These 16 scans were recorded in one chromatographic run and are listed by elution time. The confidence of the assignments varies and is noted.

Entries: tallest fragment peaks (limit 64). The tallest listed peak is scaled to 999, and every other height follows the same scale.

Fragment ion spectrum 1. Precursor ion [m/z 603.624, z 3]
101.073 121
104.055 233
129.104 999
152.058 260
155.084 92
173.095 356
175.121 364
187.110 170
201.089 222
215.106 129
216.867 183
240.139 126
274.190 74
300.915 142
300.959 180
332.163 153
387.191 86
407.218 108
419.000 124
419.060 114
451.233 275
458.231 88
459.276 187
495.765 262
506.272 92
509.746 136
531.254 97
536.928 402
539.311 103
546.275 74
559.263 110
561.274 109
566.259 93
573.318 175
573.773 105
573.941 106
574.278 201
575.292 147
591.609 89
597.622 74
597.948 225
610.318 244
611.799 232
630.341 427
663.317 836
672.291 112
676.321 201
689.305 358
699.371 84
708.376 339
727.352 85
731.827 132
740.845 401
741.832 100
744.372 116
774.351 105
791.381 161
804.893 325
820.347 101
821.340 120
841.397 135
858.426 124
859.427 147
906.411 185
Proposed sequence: AEKEETSKDQPDFER 0.99
Assignments:
175.121  y1
451.233  y3
566.259  y4
663.317  y5
332.163  y5 2+
791.381  y6
906.411  y7
561.274  y9 2+
611.799  y10 2+
676.321  y11 2+
740.845  y12 2+
804.893  y13 2+
536.928  y13 3+
201.089  b2
458.231  b4
509.746  b9 2+
573.773  b10 2+
774.351  y6-NH3
387.191  y6-H2O 2+
731.827  y12-H2O 2+
173.095  a2
597.622  precursor-H2O 3+
597.948  precursor-NH3 3+
101.073  imm(Q)
Another precursor seems to contribute: KGEMQDMQNNGNGQVR (3+, m/z 602.62): y2 274.190, y4 459.276, y5 573.318, y6 630.341, b6 689.305, b7 820.347, y8 858.426

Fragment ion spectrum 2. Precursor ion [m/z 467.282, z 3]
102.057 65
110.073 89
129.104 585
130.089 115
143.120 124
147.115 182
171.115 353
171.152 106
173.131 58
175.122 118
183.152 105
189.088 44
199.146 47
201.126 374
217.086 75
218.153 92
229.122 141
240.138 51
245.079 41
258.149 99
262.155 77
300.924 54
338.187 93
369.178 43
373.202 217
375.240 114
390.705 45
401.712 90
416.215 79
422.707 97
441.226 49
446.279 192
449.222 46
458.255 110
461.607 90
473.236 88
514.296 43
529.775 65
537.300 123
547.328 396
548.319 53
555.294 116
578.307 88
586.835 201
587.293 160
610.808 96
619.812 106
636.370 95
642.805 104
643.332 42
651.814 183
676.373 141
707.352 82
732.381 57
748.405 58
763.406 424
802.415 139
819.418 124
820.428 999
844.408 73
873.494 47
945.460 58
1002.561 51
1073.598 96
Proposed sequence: KVVAETLRPMQK 0.90
Assignments:
147.115  y1
1002.561  y8
1073.598  y9
537.300  y9 2+
586.835  y10 2+
636.370  y11 2+
129.104  y1-H2O
130.089  y1-NH3
258.149  y2-NH3
461.607  precursor-NH3 3+
102.057  imm(E)
Another precursor seems to contribute: IGSETALSR (2+, m/z 467.26): b2 171.115, y1 175.122, y2 262.155, y3 375.240, y4 446.279, y5 547.328, y6 676.373, y7 763.406, y8 820.428

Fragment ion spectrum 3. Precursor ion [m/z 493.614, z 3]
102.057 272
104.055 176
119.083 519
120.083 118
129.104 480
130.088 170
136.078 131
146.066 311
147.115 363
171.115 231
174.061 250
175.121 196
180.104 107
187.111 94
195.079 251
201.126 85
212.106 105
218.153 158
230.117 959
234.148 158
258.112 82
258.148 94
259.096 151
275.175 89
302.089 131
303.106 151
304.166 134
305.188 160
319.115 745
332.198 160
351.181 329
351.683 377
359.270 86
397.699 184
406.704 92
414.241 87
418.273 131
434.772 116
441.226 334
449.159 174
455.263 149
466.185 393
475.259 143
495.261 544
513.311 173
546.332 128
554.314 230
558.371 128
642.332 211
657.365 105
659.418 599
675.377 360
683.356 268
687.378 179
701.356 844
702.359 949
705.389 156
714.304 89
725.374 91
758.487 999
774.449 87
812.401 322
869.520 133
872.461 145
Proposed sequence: KLSTTSSVEQLASK 0.90
Assignments:
147.115  y1
234.148  y2
305.188  y3
418.273  y4
546.332  y5
675.377  y6
774.449  y7
705.389  b7
129.104  y1-H2O
130.088  y1-NH3
201.126  y4-NH3 2+
657.365  y6-H2O
513.311  b5-H2O
687.378  b7-H2O
102.057  imm(E)
Another precursor seems to contribute: TQVTAQLVK (2+, m/z 494.30): b2 230.117, y3 359.270, y5 558.371, y6 659.418, y7 758.487

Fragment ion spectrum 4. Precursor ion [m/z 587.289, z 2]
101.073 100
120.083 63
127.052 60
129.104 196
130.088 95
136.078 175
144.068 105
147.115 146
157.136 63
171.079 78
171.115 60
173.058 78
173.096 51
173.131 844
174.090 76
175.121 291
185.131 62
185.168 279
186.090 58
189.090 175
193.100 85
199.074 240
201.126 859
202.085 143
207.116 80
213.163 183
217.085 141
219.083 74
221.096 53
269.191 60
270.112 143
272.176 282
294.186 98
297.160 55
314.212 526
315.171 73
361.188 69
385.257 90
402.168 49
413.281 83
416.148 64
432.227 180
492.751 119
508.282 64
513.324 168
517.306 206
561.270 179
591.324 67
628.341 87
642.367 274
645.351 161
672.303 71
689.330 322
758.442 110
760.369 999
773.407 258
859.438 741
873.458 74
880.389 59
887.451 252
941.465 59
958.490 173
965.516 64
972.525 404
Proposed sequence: GDQDIHDVFK 0.90
Assignments:
147.115  y1
294.186  y2
508.282  y4
645.351  y5
758.442  y6
873.458  y7
173.058  b2
416.148  b4
880.389  b8
129.104  y1-H2O
130.088  y1-NH3
492.751  y8-NH3 2+
101.073  imm(Q)
120.083  imm(F)
Another precursor seems to contribute: SIIVAQEAADR (2+, m/z 586.83): y1 175.121, b2 201.126, b3 314.212, y3 361.188, b4 413.281, y4 432.227, y5 561.270, y6 689.330, y7 760.369, y8 859.438, y9 972.525

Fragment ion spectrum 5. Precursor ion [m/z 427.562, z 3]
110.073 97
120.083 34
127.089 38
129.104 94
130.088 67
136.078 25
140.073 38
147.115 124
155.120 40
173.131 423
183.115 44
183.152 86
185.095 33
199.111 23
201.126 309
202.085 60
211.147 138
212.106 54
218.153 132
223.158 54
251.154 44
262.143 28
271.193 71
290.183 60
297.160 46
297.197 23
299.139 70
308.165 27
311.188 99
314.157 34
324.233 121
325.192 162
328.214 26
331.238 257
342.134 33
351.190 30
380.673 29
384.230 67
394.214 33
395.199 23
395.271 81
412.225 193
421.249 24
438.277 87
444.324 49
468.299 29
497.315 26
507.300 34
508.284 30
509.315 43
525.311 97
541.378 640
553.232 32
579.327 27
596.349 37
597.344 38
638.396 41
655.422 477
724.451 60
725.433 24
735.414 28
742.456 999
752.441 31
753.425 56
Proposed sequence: QTPEDIEAHLK 0.90
Assignments:
147.115  y1
468.299  y4
597.344  y5
130.088  y1-NH3
579.327  y5-H2O
212.106  b2-H2O
553.232  b5-H2O
110.073  imm(H)

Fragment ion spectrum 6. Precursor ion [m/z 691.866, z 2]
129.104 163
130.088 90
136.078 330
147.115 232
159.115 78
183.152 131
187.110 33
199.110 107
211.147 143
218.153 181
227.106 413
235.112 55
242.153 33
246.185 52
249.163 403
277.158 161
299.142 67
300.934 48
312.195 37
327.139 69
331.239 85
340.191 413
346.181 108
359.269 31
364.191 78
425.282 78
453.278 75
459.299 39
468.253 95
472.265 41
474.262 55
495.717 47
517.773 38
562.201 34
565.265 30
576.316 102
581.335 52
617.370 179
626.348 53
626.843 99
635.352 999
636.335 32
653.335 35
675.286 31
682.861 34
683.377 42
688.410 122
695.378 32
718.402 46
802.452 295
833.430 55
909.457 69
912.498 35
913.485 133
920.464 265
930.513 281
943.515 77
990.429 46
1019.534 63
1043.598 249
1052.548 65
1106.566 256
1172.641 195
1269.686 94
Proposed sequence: LYSVSDC[Carbamidomethyl]QAIVK 0.99
Assignments:
147.115  y1
246.185  y2
359.269  y3
718.402  y6
833.430  y7
920.464  y8
1019.534  y9
1106.566  y10
277.158  b2
364.191  b3
129.104  y1-H2O
130.088  y1-NH3
346.181  b3-H2O
249.163  a2
682.861  precursor-H2O 2+
136.078  imm(Y)
Another precursor seems to contribute: IPEIQNAGTQLAK (2+, m/z 691.90): b2 211.147, y2 218.153, y3 331.239, b3 340.191, b4 453.278, y4 459.299, b5 581.335, y6 617.370, y7 688.410, b6 695.378, y8 802.452, y9 930.513, y10 1043.598, b10 1052.548, y11 1172.641

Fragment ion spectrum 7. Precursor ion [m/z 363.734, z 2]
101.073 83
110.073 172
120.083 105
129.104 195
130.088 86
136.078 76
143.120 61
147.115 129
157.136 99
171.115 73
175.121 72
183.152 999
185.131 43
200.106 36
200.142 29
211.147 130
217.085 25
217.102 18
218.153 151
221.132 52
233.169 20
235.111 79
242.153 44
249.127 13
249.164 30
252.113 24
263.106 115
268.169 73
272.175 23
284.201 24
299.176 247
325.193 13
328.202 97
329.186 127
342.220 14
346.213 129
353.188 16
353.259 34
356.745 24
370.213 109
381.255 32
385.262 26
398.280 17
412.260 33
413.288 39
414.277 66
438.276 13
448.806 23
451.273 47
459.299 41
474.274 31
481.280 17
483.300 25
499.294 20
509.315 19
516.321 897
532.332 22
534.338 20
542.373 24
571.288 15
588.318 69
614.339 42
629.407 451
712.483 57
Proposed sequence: PLNIAAK 0.85 or none of these 0.15
Assignments:
147.115  y1
218.153  y2
516.321  y5
629.407  y6
211.147  b2
325.193  b3
438.276  b4
509.315  b5
129.104  y1-H2O
130.088  y1-NH3
200.142  y2-H2O
499.294  y5-NH3
183.152  a2
157.136  internal-IA-CO
185.131  internal-IA
299.176  internal-NIA
370.213  internal-NIAA
412.260  internal-LNIA

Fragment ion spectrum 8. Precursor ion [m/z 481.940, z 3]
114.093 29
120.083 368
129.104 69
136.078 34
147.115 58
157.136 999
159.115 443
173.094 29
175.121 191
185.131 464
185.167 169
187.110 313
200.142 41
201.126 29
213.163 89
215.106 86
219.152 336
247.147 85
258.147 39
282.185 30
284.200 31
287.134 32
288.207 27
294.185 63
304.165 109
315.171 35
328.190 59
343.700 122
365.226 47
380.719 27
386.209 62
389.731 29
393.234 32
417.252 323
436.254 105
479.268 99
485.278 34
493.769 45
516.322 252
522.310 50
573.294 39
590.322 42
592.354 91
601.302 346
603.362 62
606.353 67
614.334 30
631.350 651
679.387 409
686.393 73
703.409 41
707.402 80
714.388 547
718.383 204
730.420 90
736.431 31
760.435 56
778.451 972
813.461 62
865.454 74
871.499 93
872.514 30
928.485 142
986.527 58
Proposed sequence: SVREELVDVIER 0.99
Assignments:
175.121  y1
304.165  y2
417.252  y3
516.322  y4
631.350  y5
730.420  y6
187.110  b2
601.302  b5
714.388  b6
813.461  b7
928.485  b8
159.115  a2
686.393  a6
328.190  internal-LVD
Another precursor seems to contribute: AIVSINAFK (2+, m/z 481.79): y1 147.115, b2 185.131, b3 284.200, y2 294.185, y3 365.226, y4 479.268, y5 592.354, y6 679.387, y7 778.451

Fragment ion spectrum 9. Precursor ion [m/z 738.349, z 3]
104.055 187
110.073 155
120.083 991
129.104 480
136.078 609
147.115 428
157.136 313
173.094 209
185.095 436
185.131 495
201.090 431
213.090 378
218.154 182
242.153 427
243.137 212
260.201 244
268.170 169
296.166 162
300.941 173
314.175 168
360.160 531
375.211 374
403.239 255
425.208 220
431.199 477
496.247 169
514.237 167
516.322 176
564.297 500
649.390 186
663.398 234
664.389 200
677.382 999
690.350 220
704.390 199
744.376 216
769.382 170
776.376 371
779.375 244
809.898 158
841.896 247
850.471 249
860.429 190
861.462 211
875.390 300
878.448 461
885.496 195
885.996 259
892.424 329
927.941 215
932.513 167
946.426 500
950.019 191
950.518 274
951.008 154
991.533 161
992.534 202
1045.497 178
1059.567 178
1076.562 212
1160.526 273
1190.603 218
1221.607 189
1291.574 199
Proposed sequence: DPFATMGNGVSLNHM[Oxidation]YSVTR 0.55 or none of these 0.45
Assignments:
690.350  y12 2+
213.090  b2
360.160  b3
431.199  b4
514.237  b5-H2O
185.095  a2
104.055  imm(M)
110.073  imm(H)
120.083  imm(F)
136.078  imm(Y)

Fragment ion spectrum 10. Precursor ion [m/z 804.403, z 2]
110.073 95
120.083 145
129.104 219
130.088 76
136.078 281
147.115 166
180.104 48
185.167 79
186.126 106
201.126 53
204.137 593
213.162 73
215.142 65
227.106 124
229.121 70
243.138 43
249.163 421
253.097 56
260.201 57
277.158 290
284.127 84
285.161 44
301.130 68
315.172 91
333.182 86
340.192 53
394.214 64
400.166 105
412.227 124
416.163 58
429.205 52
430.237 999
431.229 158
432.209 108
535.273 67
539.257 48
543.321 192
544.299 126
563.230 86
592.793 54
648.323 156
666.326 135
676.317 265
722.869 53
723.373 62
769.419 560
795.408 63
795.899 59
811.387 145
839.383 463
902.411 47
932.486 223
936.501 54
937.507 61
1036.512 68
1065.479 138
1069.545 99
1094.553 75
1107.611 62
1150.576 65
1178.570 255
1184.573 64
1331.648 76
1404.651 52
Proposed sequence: YLFDHYPELPEGK 0.99
Assignments:
147.115  y1
204.137  y2
333.182  y3
430.237  y4
543.321  y5
769.419  y7
932.486  y8
1069.545  y9
535.273  y9 2+
1184.573  y10
592.793  y10 2+
1331.648  y11
666.326  y11 2+
722.869  y12 2+
277.158  b2
539.257  b4
676.317  b5
839.383  b6
1065.479  b8
1178.570  b9
129.104  y1-H2O
130.088  y1-NH3
186.126  y2-H2O
315.172  y3-H2O
412.227  y4-H2O
249.163  a2
648.323  a5
811.387  a6
1150.576  a9
215.142  internal-EL-CO
227.106  internal-PE
243.138  internal-EL
253.097  internal-DH
284.127  internal-PEG
340.192  internal-PEL
400.166  internal-FDH
416.163  internal-DHY
563.230  internal-FDHY
110.073  imm(H)
120.083  imm(F)
136.078  imm(Y)
723.373  y12 2+ iso1

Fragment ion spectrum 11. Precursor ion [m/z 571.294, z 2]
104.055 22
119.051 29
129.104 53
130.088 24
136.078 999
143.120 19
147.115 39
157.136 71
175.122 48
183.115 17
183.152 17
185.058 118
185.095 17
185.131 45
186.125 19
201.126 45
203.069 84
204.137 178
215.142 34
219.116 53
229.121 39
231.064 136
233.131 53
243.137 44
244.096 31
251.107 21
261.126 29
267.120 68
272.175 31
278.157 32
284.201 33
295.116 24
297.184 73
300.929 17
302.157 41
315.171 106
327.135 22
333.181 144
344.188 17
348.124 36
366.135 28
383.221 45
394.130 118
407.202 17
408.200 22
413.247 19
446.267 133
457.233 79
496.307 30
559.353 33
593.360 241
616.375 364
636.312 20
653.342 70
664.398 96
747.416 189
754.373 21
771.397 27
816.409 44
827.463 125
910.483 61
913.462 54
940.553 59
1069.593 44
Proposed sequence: IDPYFVEMK 0.99
Assignments:
147.115  y1
278.157  y2
407.202  y3
653.342  y5
816.409  y6
913.462  y7
457.233  y7 2+
229.121  b2
636.312  b5
129.104  y1-H2O
130.088  y1-NH3
201.126  a2
408.200  internal-PYF
104.055  imm(M)
136.078  imm(Y)
Another precursor seems to contribute: DDYMGIIEGK (2+, m/z 570.77): y2 204.137, b2 231.064, y3 333.181, b3 394.130, y4 446.267, y5 559.353, y6 616.375, y7 747.416, y8 910.483

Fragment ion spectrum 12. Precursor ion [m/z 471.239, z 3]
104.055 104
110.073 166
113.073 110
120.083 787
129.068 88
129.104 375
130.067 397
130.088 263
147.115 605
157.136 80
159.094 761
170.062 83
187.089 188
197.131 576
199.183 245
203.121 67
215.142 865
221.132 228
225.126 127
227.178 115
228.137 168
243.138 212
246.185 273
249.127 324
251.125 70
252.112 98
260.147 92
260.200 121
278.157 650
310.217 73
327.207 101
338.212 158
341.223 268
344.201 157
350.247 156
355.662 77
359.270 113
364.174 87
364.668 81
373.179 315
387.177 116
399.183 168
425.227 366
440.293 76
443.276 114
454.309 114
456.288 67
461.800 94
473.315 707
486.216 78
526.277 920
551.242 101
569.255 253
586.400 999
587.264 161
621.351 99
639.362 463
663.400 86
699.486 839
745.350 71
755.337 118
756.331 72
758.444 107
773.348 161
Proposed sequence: FNHSTWLTFMK 0.99
Assignments:
147.115  y1
278.157  y2
425.227  y3
526.277  y4
639.362  y5
399.183  b3
486.216  b4
587.264  b5
773.348  b6
387.177  b6 2+
129.104  y1-H2O
130.088  y1-NH3
260.147  y2-H2O
621.351  y5-H2O
569.255  b5-H2O
755.337  b6-H2O
745.350  a6
104.055  imm(M)
110.073  imm(H)
120.083  imm(F)
159.094  imm(W)

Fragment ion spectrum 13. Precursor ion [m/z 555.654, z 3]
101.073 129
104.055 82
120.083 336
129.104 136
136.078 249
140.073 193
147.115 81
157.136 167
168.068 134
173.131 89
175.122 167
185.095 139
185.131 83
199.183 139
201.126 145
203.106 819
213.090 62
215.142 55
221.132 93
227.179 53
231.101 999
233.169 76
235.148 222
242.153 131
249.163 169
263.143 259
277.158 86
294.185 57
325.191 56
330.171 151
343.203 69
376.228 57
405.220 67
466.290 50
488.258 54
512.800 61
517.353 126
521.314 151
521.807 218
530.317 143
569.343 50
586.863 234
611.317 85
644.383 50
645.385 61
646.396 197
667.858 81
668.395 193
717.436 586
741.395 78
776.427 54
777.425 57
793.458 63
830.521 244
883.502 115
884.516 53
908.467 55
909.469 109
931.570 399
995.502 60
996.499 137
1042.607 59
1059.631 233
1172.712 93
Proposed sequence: TEVYLQTIAETLKR 0.99
Assignments:
175.122  y1
517.353  y4
646.396  y5
717.436  y6
830.521  y7
931.570  y8
466.290  y8 2+
1059.631  y9
530.317  y9 2+
1172.712  y10
586.863  y10 2+
668.395  y11 2+
231.101  b2
330.171  b3
1042.607  y9-NH3
521.314  y9-H2O 2+
521.807  y9-NH3 2+
213.090  b2-H2O
203.106  a2
157.136  internal-IA-CO
185.131  internal-IA
215.142  internal-TI
235.148  internal-VY-CO
242.153  internal-LQ
249.163  internal-YL-CO
263.143  internal-VY
277.158  internal-YL
325.191  internal-LQT-H2O
343.203  internal-LQT
376.228  internal-VYL
405.220  internal-YLQ
101.073  imm(Q)
136.078  imm(Y)

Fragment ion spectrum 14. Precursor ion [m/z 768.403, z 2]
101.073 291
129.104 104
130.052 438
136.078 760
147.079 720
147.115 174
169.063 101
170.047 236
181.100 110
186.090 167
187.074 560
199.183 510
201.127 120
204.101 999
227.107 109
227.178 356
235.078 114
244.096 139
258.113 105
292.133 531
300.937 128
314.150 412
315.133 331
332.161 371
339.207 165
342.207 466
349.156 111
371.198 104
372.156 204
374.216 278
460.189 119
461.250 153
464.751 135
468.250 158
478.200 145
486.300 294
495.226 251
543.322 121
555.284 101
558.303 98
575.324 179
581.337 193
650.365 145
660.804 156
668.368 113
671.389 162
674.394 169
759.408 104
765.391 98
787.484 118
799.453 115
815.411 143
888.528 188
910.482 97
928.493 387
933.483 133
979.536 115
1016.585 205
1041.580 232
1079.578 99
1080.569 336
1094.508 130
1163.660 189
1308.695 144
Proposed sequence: IIM[Oxidation]SPIQELYQGQ 0.99
Assignments:
147.079  y1
204.101  y2
332.161  y3
495.226  y4
227.178  b2
374.216  b3
461.250  b4
558.303  b5
671.389  b6
799.453  b7
928.493  b8
1041.580  b9
130.052  y1-NH3
186.090  y2-H2O
187.074  y2-NH3
314.150  y3-H2O
315.133  y3-NH3
478.200  y4-NH3
910.482  b8-H2O
199.183  a2
235.078  internal-M[Oxidation]S
258.113  internal-QE
292.133  internal-YQ
339.207  internal-PIQ
349.156  internal-YQG
371.198  internal-IQE
468.250  internal-PIQE
581.337  internal-PIQEL
101.073  imm(Q)
136.078  imm(Y)

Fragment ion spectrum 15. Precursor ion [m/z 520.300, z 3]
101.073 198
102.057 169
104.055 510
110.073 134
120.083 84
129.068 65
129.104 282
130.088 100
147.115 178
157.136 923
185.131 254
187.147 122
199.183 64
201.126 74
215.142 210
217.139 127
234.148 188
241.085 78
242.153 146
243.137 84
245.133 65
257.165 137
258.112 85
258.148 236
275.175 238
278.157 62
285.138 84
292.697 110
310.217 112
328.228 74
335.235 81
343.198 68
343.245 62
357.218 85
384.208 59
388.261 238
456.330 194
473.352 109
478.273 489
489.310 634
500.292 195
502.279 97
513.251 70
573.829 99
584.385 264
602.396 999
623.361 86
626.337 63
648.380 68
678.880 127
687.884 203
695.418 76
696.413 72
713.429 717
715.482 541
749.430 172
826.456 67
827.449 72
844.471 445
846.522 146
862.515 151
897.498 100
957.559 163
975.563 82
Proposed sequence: ALEVFHLTGIPFSK 0.99
Assignments:
147.115  y1
234.148  y2
478.273  y4
648.380  y6
749.430  y7
862.515  y8
500.292  y9 2+
573.829  y10 2+
623.361  y11 2+
687.884  y12 2+
185.131  b2
129.104  y1-H2O
130.088  y1-NH3
678.880  y12-H2O 2+
157.136  a2
384.208  internal-VFH
513.251  internal-EVFH
102.057  imm(E)
110.073  imm(H)
120.083  imm(F)
Another precursor seems to contribute: KLTIQEMILTLQK (3+, m/z 520.32): y2 275.175, y3 388.261, y4 489.310, b5 584.385, y5 602.396, b6 713.429, y6 715.482, b7 844.471, y7 846.522, b8 957.559, y8 975.563

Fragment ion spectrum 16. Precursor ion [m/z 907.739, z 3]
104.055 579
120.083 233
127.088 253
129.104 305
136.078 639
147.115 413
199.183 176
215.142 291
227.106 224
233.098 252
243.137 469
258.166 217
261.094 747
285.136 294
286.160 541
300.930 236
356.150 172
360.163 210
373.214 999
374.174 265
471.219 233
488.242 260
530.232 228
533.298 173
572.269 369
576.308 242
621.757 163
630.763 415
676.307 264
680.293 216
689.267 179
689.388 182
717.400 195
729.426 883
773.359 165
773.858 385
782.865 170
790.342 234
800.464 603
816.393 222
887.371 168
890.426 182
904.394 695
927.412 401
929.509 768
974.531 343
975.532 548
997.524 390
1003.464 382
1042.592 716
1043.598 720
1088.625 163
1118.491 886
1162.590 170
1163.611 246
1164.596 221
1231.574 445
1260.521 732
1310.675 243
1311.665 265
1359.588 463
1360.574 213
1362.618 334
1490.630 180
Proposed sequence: FHWTPEEMSDVMLDVNNGMDPEK 0.99
Assignments:
147.115  y1
373.214  y3
488.242  y4
676.307  y6
790.342  y7
904.394  y8
1003.464  y9
1118.491  y10
1231.574  y11
1362.618  y12
285.136  b2
471.219  b3
572.269  b4
927.412  b7
1260.521  b10
630.763  b10 2+
1359.588  b11
680.293  b11 2+
1490.630  b12
129.104  y1-H2O
887.371  y8-NH3
227.106  b3-H2O 2+
621.757  b10-H2O 2+
233.098  internal-EM-CO
261.094  internal-EM
356.150  internal-PEE
360.163  internal-MLD
104.055  imm(M)
120.083  imm(F)

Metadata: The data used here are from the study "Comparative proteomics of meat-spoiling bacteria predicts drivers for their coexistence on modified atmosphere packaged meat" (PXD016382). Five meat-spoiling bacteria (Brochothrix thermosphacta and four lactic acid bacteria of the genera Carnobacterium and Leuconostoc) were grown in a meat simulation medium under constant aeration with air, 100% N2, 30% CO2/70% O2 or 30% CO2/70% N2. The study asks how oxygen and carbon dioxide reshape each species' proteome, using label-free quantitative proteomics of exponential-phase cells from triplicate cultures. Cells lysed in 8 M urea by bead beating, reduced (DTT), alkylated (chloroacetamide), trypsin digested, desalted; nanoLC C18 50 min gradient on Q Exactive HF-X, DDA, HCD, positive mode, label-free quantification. Conditions of this sample: material: bacterial cells; medium: meat simulation medium; time: exponential growth phase. The digest was prepared with trypsin. Tandem mass spectra were obtained on Q Exactive HF-X by means of HCD fragmentation.